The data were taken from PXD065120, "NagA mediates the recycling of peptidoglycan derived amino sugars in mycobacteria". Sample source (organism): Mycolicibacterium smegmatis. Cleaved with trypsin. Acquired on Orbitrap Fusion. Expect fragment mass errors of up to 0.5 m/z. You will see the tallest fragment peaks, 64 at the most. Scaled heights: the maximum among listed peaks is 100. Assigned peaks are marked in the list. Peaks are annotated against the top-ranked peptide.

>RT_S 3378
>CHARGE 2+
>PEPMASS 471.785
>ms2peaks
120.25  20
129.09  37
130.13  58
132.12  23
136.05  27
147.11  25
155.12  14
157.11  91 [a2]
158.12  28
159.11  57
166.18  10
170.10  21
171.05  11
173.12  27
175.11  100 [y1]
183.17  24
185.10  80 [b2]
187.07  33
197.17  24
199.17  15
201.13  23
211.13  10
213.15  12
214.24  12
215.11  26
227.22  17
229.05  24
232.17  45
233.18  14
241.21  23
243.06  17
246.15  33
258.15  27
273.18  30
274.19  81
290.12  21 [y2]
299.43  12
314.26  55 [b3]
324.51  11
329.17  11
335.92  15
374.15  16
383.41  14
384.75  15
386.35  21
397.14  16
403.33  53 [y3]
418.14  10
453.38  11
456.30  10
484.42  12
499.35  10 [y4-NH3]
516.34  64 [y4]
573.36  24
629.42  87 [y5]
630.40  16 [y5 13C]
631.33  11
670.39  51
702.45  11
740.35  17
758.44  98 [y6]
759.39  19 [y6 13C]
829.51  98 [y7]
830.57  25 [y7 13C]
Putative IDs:
  IAELILDR	near certain
Modifications: none
Share of listed intensity explained: 42%
Bonds covered: 7 of 7
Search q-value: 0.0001
Neutral mass: 941.555 Da
Order not shown by the fragments: none